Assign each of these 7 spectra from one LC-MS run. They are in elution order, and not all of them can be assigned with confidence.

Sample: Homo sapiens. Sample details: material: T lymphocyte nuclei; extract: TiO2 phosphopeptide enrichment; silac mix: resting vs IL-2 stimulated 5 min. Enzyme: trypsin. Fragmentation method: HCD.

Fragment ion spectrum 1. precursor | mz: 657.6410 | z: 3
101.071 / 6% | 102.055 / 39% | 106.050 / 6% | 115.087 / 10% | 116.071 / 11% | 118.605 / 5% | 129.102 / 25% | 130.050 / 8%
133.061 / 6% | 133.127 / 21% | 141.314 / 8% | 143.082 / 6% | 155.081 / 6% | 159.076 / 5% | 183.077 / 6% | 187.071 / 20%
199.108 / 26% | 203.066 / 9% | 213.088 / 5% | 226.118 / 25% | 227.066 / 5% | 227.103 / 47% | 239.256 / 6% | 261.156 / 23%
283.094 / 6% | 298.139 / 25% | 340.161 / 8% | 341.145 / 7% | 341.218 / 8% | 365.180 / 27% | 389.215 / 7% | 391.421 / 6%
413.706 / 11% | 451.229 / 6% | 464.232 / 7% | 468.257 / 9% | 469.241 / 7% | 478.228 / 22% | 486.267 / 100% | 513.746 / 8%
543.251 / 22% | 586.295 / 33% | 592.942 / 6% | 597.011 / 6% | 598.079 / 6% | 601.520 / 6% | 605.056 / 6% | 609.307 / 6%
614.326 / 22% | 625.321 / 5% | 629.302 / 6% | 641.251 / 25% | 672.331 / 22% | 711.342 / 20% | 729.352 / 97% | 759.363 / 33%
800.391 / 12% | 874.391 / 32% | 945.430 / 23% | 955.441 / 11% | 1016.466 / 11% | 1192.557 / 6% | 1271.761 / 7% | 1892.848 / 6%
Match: RKAEEDPEAADSGEPQNK, firm
Theoretical neutral mass: 1969.8977 Da; From protein: Telomeric repeat-binding factor 2-interacting protein 1 (TERF2IP, Q9NYB0); Neutral mass: 1969.901 Da
Peak identities: 101.071 is Imm-Q, 102.055 is Imm-E, 115.087 is int(AA-28), 129.102 is y1-18, 143.082 is int(AA), 159.076 is int(AD-28), 187.071 is int(AD), 199.108 is int(PE-28), 203.066 is int(DS), 213.088 is int(DP), 226.118 is int(PQ), 227.103 is int(PE), 261.156 is y2, 298.139 is int(PEA), 340.161 is int(PQN), 365.180 is b6^2, 389.215 is y3, 413.706 is b7^2, 468.257 is b4-17, 469.241 is y4-17, 478.228 is b8^2, 486.267 is y4, 513.746 is b9^2, 614.326 is b5, 672.331 is y6, 711.342 is b6-18, 729.352 is b6, 759.363 is y7, 874.391 is y8, 945.430 is y9, 955.441 is b8, 1016.466 is y10

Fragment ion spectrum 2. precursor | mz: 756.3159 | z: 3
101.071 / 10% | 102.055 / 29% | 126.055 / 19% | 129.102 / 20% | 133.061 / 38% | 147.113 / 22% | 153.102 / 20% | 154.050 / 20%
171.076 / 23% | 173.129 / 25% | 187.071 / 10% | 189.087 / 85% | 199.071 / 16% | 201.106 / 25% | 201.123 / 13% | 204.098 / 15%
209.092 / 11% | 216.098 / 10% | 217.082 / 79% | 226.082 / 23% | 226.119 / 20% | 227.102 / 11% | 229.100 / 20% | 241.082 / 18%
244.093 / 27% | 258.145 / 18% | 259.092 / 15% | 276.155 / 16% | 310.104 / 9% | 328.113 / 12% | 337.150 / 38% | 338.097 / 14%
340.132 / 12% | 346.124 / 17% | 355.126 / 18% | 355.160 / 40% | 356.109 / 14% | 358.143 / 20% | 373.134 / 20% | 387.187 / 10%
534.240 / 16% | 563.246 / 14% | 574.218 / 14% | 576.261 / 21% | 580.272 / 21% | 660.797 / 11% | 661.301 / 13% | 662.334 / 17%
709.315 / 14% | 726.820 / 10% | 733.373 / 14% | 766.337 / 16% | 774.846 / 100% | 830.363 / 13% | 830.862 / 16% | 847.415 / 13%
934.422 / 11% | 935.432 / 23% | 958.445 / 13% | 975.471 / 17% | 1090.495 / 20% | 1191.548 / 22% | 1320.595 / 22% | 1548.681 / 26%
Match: SEENEEPMETDQNAKEEEK isolated at M+1, good
Theoretical neutral mass: 2264.9227 Da; From protein: Heat shock 70 kDa protein 4 (HSPA4, P34932); Neutral mass: 2265.926 Da (M+1 peak)
Peak identities: 101.071 is Imm-Q, 102.055 is Imm-E, 129.102 is y1-18, 147.113 is y1, 189.087 is a2, 199.071 is b2-18, 201.106 is int(PM-28), 209.092 is int(EP-18), 216.098 is int(EN-28), 217.082 is b2, 226.082 is int(EN-18), 227.102 is int(EP), 229.100 is int(PM), 241.082 is int(EE-18), 244.093 is int(EN), 258.145 is y2-18, 259.092 is int(EE), 276.155 is y2, 328.113 is b3-18, 340.132 is int(EPM-18), 346.124 is b3, 355.126 is int(EEN-18), 358.143 is int(EPM), 373.134 is int(EEN), 387.187 is y3-18, 534.240 is y4, 574.218 is int(PMETD), 660.797 is y11^2, 661.301 is y11^2 13C, 662.334 is y5, 733.373 is y6, 766.337 is y13-17^2, 774.846 is y13^2, 830.363 is y14-18^2, 830.862 is y14-18^2 13C, 847.415 is y7, 958.445 is y8-17, 975.471 is y8, 1090.495 is y9, 1191.548 is y10, 1320.595 is y11, 1548.681 is y13

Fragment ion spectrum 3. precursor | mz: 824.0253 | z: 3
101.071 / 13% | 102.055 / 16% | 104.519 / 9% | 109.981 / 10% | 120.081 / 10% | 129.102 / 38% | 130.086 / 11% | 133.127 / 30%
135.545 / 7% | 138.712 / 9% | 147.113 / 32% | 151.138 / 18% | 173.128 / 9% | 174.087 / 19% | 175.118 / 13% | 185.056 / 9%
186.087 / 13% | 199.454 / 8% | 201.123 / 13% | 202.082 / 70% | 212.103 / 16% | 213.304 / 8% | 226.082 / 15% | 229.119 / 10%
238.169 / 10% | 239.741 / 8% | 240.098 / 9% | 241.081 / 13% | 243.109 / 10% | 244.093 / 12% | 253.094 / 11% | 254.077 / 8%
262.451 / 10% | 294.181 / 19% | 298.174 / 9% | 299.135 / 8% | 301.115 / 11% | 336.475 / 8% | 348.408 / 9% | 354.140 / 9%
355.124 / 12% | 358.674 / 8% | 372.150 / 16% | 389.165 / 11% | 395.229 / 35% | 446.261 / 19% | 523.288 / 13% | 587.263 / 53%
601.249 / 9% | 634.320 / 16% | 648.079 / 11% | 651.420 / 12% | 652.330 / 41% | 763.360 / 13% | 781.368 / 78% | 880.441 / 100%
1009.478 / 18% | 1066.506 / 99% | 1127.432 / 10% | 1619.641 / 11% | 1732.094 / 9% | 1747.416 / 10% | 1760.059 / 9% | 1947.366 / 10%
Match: NSSTQTQN[Deamidated]GNENQGEVEEQTFK, tentative; or NSSTQTQNGN[Deamidated]ENQGEVEEQTFK, speculative; or NSSTQTQNGNEN[Deamidated]QGEVEEQTFK, speculative; or NSSTQTQ[Deamidated]NGNENQGEVEEQTFK, speculative
The doubt is over which residue is modified.
From protein: A-kinase anchor protein 9 (AKAP9, Q99996); Neutral mass: 2469.054 Da
Peak identities for the leading candidate: 101.071 is Imm-Q, 102.055 is Imm-E, 120.081 is Imm-F, 129.102 is y1-18, 130.086 is y1-17, 147.113 is y1, 174.087 is a2, 185.056 is b2-17, 186.087 is int(QG), 201.123 is int(EV-28), 202.082 is b2, 229.119 is int(EV), 243.109 is int(NQ), 244.093 is int(QN[Deamidated]), 294.181 is y2, 301.115 is int(QN[Deamidated]G), 372.150 is b4-18, 395.229 is y3, 523.288 is y4, 634.320 is y5-18, 652.330 is y5, 763.360 is y6-18, 781.368 is y6, 880.441 is y7, 1009.478 is y8, 1066.506 is y9

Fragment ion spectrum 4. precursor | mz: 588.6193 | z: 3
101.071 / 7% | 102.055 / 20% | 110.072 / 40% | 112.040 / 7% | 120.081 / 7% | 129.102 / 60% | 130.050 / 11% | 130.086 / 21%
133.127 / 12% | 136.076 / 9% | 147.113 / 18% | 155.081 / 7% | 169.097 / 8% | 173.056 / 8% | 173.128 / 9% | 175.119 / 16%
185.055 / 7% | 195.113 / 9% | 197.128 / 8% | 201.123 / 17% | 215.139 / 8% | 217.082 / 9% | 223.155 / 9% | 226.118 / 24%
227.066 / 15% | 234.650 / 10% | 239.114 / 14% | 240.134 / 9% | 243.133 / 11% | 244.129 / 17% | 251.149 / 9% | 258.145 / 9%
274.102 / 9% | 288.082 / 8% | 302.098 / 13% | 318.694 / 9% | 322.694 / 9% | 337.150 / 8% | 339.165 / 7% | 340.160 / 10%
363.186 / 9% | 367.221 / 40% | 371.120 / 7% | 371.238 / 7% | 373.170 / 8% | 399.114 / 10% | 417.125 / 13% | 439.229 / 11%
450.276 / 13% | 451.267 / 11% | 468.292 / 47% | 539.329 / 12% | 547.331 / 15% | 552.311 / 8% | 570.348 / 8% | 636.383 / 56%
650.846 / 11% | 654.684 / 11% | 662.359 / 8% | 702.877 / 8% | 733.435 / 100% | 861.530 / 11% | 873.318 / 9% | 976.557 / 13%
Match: [Carbamyl]-SDNGELEDKPPAPPVR, good
Theoretical neutral mass: 1762.8486 Da; From protein: Serine/threonine-protein kinase PAK 2 (PAK2, Q13177); Neutral mass: 1762.836 Da
Peak identities: 102.055 is Imm-E, 175.119 is y1, 234.650 is y4^2, 318.694 is y6^2, 367.221 is y7^2, 371.238 is y3, 373.170 is int(EDK), 451.267 is y4-17, 468.292 is y4, 539.329 is y5, 636.383 is y6, 702.877 is y13^2, 733.435 is y7, 861.530 is y8, 976.557 is y9

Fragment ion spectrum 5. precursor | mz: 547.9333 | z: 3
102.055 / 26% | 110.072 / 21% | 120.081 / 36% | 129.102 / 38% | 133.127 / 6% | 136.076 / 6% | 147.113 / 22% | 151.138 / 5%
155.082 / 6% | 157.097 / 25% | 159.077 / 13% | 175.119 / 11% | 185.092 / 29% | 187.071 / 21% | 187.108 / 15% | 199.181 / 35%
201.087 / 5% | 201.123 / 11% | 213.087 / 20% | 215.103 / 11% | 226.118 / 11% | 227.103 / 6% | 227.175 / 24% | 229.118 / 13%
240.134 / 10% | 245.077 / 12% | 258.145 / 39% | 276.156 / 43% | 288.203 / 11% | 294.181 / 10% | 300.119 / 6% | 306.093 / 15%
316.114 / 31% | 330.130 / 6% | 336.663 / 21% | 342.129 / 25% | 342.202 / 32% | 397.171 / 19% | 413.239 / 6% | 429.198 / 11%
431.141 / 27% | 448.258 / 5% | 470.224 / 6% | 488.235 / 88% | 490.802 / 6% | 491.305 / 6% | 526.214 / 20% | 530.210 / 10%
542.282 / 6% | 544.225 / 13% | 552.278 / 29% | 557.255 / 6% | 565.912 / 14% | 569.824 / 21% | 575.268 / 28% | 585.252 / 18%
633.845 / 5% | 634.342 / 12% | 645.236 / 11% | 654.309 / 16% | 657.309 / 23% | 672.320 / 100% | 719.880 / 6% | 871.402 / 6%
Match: LLDAEDVDVPSPDEK, firm
Theoretical neutral mass: 1640.7781 Da; From protein: Microtubule-actin cross-linking factor 1, isoforms 1/2/3/4/5 (MACF1, Q9UPN3); Neutral mass: 1640.778 Da
Peak identities: 102.055 is Imm-E, 129.102 is y1-18, 147.113 is y1, 157.097 is int(PS-28), 159.077 is int(DA-28), 185.092 is int(PS), 187.071 is int(DA), 187.108 is int(DV-28), 199.181 is a2, 201.087 is int(AE), 201.123 is int(LD-28), 213.087 is int(PD), 215.103 is int(DV), 227.175 is b2, 229.118 is int(LD), 245.077 is int(ED), 258.145 is y2-18, 276.156 is y2, 300.119 is int(SPD), 316.114 is int(DAE), 330.130 is int(DVD), 336.663 is y6^2, 342.129 is int(PDE), 342.202 is b3, 397.171 is int(PSPD), 413.239 is b4, 429.198 is int(LDAE), 431.141 is int(DAED), 470.224 is y4-18, 488.235 is y4, 526.214 is int(PSPDE), 542.282 is b5, 557.255 is y5-18, 575.268 is y5, 654.309 is y6-18, 657.309 is b6, 672.320 is y6, 871.402 is b8

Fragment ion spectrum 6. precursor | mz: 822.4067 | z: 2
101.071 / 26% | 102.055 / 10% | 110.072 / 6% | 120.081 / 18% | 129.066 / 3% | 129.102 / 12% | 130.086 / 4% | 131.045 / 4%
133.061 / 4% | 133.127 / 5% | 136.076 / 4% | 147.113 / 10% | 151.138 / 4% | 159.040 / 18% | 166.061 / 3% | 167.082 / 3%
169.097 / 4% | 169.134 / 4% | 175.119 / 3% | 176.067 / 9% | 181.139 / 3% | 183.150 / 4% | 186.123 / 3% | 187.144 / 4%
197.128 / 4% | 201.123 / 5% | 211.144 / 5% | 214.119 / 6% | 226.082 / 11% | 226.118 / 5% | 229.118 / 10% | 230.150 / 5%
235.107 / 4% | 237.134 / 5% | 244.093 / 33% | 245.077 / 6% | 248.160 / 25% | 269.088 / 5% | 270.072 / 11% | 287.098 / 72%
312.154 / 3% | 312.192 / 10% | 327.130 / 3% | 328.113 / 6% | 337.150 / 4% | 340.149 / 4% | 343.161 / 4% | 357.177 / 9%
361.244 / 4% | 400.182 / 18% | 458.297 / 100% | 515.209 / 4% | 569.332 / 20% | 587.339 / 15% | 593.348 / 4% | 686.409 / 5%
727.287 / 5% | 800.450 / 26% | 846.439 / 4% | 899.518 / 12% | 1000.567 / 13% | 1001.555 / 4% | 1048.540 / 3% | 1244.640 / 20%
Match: [Carbamyl]-DQLDETVNVEPLTK, firm
Theoretical neutral mass: 1642.8050 Da; From protein: Dynactin subunit 1 (DCTN1, Q14203); Neutral mass: 1642.799 Da
Peak identities: 101.071 is Imm-Q, 102.055 is Imm-E, 129.102 is y1-18, 130.086 is y1-17, 131.045 is a1, 147.113 is y1, 159.040 is b1, 183.150 is int(PL-28), 186.123 is int(VN-28), 201.123 is int(TV), 211.144 is int(PL), 214.119 is int(VN), 229.118 is int(LD), 230.150 is y2-18, 245.077 is int(DE), 248.160 is y2, 269.088 is b2-18, 270.072 is b2-17, 287.098 is b2, 312.192 is int(PLT), 343.161 is int(NVE), 357.177 is int(QLD), 361.244 is y3, 400.182 is b3, 458.297 is y4, 515.209 is b4, 569.332 is y5-18, 587.339 is y5, 686.409 is y6, 727.287 is b6-18, 800.450 is y7, 899.518 is y8, 1000.567 is y9, 1244.640 is y11

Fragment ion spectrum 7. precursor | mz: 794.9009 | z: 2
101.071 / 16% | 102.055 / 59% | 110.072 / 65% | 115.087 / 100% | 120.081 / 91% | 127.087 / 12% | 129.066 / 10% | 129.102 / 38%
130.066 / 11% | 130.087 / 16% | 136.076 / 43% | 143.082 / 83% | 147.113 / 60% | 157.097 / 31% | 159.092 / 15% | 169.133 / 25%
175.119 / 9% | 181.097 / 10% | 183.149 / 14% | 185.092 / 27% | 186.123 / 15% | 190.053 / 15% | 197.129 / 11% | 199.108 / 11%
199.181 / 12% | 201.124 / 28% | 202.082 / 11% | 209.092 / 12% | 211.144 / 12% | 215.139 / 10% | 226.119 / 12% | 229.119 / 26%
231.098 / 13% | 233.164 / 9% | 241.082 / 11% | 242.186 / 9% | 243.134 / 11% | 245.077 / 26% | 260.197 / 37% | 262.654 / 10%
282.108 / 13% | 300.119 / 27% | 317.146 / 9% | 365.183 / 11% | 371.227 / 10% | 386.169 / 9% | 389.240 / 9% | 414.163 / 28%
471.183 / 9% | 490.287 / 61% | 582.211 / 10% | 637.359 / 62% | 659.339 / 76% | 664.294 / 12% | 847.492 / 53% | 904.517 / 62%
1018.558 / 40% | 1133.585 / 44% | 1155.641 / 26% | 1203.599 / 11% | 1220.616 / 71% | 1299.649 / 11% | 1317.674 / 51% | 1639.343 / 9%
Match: [Carbamyl]-VEPSDNGPLFTELK, good
Theoretical neutral mass: 1587.7781 Da; From protein: Serine/threonine-protein kinase VRK1 (VRK1, Q99986); Neutral mass: 1587.787 Da
Peak identities: 102.055 is Imm-E, 115.087 is a1, 120.081 is Imm-F, 129.102 is y1-18, 130.087 is y1-17, 143.082 is b1, 147.113 is y1, 157.097 is int(PS-28), 183.149 is int(PL-28), 185.092 is int(PS), 211.144 is int(PL), 215.139 is int(EL-28), 231.098 is int(TE), 242.186 is y2-18, 243.134 is int(EL), 260.197 is y2, 282.108 is int(PSD-18), 300.119 is int(PSD), 371.227 is y3-18, 389.240 is y3, 414.163 is int(PSDN), 471.183 is int(PSDNG), 490.287 is y4, 637.359 is y5, 659.339 is y12^2, 847.492 is y7, 904.517 is y8, 1018.558 is y9, 1133.585 is y10, 1203.599 is y11-17, 1220.616 is y11, 1299.649 is y12-18, 1317.674 is y12